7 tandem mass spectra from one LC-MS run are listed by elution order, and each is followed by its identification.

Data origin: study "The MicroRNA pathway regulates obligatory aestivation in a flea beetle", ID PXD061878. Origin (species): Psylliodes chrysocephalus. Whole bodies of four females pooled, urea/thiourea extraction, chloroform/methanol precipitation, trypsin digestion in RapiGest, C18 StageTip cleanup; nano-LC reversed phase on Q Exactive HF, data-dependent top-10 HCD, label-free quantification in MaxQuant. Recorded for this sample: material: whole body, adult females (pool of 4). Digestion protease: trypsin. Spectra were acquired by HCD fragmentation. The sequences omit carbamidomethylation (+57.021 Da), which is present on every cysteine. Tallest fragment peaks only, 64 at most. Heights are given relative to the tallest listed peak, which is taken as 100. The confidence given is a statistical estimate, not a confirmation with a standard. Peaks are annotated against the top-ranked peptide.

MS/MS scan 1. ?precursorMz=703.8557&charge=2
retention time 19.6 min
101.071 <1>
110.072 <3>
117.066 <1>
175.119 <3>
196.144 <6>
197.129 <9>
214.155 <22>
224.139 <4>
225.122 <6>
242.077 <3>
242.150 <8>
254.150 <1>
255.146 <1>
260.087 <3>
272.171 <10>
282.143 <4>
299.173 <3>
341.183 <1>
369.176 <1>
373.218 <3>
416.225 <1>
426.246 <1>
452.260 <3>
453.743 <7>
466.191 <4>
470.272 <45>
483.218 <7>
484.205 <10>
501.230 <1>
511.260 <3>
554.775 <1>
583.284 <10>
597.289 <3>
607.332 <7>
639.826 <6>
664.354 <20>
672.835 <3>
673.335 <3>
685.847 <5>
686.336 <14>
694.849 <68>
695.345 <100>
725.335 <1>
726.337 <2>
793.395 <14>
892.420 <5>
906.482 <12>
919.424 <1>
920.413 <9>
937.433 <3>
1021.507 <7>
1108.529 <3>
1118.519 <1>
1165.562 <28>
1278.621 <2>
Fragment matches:
175.119,y1 +R
272.171,y2 +P
373.218,y3 +T
470.272,y4 +P
607.332,y5 +H
664.354,y6 +G
793.395,y7 +E
906.482,y8 +L
453.743,y8^2+
1021.507,y9 +D
511.260,y9^2+
1108.529,y10 +S
554.775,y10^2+
1165.562,y11 +G
583.284,y11^2+
639.826,y12^2+ +L
242.150,b2 +QL
299.173,b3 +G
501.230,b5 +SD
937.433,b9
255.146,y2-NH3
452.260,y4-H2O
224.139,b2-H2O
225.122,b2-NH3
282.143,b3-NH3
369.176,b4-NH3
483.218,b5-H2O
484.205,b5-NH3
597.289,b6-NH3
726.337,b7-NH3
919.424,b9-H2O
920.413,b9-NH3
1118.519,b11-NH3
101.071,a1
214.155,a2
694.849,parent-H2O^2+
695.345,parent-NH3^2+
242.077,internal GSD-H2O
260.087,internal GSD
110.072,H immonium
Match: QLGSDLEGHPTPR
Certainty: 0.99
Could also be: none in contention
Precursor mass error: +1.3 ppm
Intensity explained: 88%
Taxon: Psylliodes chrysocephalus

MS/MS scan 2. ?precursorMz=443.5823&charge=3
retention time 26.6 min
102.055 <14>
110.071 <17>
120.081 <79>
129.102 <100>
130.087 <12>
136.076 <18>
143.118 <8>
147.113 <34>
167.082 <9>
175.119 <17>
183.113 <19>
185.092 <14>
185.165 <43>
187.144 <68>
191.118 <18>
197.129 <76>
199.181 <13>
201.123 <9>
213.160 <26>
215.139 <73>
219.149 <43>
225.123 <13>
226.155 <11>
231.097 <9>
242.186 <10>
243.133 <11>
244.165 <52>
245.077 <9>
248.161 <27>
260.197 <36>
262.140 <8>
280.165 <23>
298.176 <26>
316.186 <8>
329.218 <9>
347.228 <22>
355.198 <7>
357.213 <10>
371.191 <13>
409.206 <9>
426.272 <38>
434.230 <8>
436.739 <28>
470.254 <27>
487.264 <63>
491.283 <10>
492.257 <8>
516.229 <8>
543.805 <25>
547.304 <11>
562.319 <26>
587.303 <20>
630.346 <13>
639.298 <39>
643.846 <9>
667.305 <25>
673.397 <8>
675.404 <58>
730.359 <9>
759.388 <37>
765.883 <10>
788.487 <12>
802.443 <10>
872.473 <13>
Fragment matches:
147.113,y1 +K
244.165,y2 +P
630.346,y5 +EKE
759.388,y6 +E
872.473,y7 +L
436.739,y7^2+
487.264,y8^2+ +T
543.805,y9^2+ +L
243.133,b2 +EL
129.102,y1-H2O
130.087,y1-NH3
226.155,y2-H2O
355.198,y3-H2O
371.191,y6-H2O^2+
225.123,b2-H2O
470.254,b8-NH3^2+
102.055,a1
215.139,a2
516.229,internal EEKE
Match: ELLTLEEKEPK
Certainty: 0.99
Could also be: none in contention
Precursor mass error: +1.2 ppm
Intensity explained: 36%
Taxon: Psylliodes chrysocephalus
Probable co-eluting peptide: VLIASSGLK, 2+, precursor 444.28. Ions: b2 213.160, y2 260.197, y5 491.283, y6 562.319, y7 675.404, y8 788.487

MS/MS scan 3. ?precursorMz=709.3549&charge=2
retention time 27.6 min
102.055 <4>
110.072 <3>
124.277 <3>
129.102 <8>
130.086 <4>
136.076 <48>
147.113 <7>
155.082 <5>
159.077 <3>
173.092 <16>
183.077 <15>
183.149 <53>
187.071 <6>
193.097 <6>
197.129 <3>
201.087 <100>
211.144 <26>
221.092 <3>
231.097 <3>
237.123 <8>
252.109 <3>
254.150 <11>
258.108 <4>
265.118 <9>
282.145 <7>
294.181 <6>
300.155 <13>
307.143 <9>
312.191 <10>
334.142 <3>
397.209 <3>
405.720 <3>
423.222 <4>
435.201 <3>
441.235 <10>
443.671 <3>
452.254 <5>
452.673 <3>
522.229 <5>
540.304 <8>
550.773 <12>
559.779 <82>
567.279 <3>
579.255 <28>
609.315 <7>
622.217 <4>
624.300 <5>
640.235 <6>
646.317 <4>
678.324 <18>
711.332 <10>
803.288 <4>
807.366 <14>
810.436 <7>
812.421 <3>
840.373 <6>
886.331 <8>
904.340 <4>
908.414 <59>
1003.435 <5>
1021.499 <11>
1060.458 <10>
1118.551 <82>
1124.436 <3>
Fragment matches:
147.113,y1 +K
307.143,y2 +C
435.201,y3 +Q
522.229,y4 +S
579.255,y5 +G
678.324,y6 +V
807.366,y7 +E
908.414,y8 +T
1021.499,y9 +I
1118.551,y10 +P
559.779,y10^2+
609.315,y11^2+ +V
201.087,b2 +EA
300.155,b3 +V
397.209,b4 +P
129.102,y1-H2O
130.086,y1-NH3
550.773,y10-H2O^2+
183.077,b2-H2O
282.145,b3-H2O
102.055,a1
173.092,a2
183.149,internal PI-CO
197.129,internal VP
211.144,internal PI
231.097,internal TE
294.181,internal PIT-H2O
312.191,internal PIT
441.235,internal PITE
540.304,internal PITEV
Match: EAVPITEVGSQCK
Certainty: 0.99
Could also be: none in contention
Precursor mass error: +2.4 ppm
Intensity explained: 74%
Taxon: Psylliodes chrysocephalus

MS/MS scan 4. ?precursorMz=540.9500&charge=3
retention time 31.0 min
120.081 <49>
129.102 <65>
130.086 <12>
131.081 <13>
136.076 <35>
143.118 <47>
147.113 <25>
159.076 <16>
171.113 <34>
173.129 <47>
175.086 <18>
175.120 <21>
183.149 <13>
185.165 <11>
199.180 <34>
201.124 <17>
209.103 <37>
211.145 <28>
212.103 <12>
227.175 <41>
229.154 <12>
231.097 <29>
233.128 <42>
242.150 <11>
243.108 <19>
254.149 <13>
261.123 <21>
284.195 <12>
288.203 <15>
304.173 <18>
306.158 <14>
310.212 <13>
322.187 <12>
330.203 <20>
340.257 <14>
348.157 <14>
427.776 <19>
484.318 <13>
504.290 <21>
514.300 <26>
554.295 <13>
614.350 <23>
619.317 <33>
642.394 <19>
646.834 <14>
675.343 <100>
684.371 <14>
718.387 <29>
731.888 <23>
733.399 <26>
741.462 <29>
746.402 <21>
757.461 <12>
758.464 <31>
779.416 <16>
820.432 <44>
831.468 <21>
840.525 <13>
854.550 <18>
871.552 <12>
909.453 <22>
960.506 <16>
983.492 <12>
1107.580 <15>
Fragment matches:
147.113,y1 +K
504.290,y4 +SNR
619.317,y5 +D
718.387,y6 +V
831.468,y7 +L
960.506,y8 +E
1107.580,y9 +F
554.295,y9^2+
646.834,y11^2+ +GQ
675.343,y12^2+ +G
731.888,y13^2+ +I
159.076,b2 +AS
129.102,y1-H2O
130.086,y1-NH3
254.149,b3-H2O
131.081,a2
243.108,internal GGQ
120.081,F immonium
Match: ASIGGQFELVDSNRK
Certainty: 0.99
Could also be: none in contention
Precursor mass error: +0.9 ppm
Intensity explained: 33%
Taxon: Psylliodes chrysocephalus

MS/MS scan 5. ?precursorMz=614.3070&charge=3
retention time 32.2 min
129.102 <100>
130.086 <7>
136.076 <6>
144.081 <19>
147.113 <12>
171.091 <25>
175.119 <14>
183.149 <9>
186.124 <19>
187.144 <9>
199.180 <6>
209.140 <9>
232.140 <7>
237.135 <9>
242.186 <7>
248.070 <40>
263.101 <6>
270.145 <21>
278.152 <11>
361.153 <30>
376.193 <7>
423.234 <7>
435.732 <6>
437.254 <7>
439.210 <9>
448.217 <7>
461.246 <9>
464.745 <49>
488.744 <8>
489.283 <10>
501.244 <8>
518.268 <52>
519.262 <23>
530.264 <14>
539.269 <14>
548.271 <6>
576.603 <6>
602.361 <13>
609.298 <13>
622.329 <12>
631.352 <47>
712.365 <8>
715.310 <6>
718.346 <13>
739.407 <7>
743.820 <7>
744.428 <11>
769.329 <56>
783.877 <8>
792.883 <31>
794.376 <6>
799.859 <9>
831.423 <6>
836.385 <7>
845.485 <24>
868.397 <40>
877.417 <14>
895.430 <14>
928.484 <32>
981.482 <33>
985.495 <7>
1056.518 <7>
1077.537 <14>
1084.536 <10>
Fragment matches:
175.119,y1 +R
376.193,y3 +SN
489.283,y4 +L
602.361,y5 +L
739.407,y6 +H
435.732,y7^2+ +M
985.495,y8 +D
1056.518,y9 +A
792.883,y14^2+
783.877,y14-H2O^2+
Match: AGKPGTSWADMHLLSNR
Certainty: 0.90
Could also be: none in contention
Precursor mass error: -3.2 ppm
Intensity explained: 10%
Taxon: Psylliodes chrysocephalus

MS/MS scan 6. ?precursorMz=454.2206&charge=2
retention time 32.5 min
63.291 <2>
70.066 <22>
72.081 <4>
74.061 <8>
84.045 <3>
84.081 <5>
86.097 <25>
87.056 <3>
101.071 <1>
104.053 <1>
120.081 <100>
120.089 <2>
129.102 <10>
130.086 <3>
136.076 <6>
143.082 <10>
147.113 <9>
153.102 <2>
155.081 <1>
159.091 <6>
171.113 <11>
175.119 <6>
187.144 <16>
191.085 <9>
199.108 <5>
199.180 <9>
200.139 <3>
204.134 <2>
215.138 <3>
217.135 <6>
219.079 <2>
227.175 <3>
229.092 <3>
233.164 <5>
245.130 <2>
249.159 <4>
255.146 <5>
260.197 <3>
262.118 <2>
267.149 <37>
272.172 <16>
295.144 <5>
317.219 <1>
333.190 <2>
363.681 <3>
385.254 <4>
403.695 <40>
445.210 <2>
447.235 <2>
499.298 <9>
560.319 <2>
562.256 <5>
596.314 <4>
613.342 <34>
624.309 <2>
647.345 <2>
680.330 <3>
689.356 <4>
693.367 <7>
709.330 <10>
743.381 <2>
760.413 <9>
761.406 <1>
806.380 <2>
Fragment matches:
147.113,y1 +K
333.190,y2 +W
447.235,y3 +N
562.256,y4 +D
709.330,y5 +F
806.380,y6 +P
403.695,y6^2+
199.108,b2 +TP
129.102,y1-H2O
130.086,y1-NH3
74.061,a1
171.113,a2
445.210,parent-H2O^2+
217.135,internal PF-CO
245.130,internal PF
70.066,P immonium
84.081,K-NH3 immonium
87.056,N immonium
120.081,F immonium
159.091,W immonium
Match: TPFDNWK
Certainty: 0.99
Could also be: none in contention
Precursor mass error: +3.4 ppm
Intensity explained: 48%
Taxon: Psylliodes chrysocephalus

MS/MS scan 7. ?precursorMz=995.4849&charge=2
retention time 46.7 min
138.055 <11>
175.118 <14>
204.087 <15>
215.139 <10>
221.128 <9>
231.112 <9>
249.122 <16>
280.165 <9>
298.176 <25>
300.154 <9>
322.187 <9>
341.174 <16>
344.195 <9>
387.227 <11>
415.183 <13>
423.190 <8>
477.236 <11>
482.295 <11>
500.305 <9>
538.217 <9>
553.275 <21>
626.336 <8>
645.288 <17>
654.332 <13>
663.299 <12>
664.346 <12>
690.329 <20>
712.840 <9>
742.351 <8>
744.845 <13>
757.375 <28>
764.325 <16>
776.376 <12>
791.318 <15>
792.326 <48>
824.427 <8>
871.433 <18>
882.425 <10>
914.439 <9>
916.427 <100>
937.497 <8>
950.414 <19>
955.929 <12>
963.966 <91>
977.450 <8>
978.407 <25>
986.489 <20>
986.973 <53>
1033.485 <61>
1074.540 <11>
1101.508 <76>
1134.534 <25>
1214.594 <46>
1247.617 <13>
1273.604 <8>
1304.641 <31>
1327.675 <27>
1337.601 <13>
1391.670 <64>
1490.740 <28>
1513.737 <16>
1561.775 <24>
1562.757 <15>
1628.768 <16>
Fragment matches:
175.118,y1 +R
553.275,y5
690.329,y6 +H
916.427,y8 +PE
1101.508,y10 +NA
1214.594,y11 +L
1327.675,y12 +L
664.346,y12^2+
1513.737,y14 +GE
757.375,y14^2+
1628.768,y15 +D
871.433,y16^2+ +I
249.122,b2 +FT
477.236,b4 +ID
663.299,b6 +GE
776.376,b7 +L
1074.540,b10 +LNA
231.112,b2-H2O
344.195,b3-H2O
645.288,b6-H2O
221.128,a2
986.489,parent-H2O^2+
986.973,parent-NH3^2+
215.139,internal TI
300.154,internal GEL
415.183,internal IDGE
Match: FTIDGELLNAPEHGGTYR
Certainty: 0.99
Could also be: none in contention
Precursor mass error: -2.0 ppm
Intensity explained: 45%
Taxon: Psylliodes chrysocephalus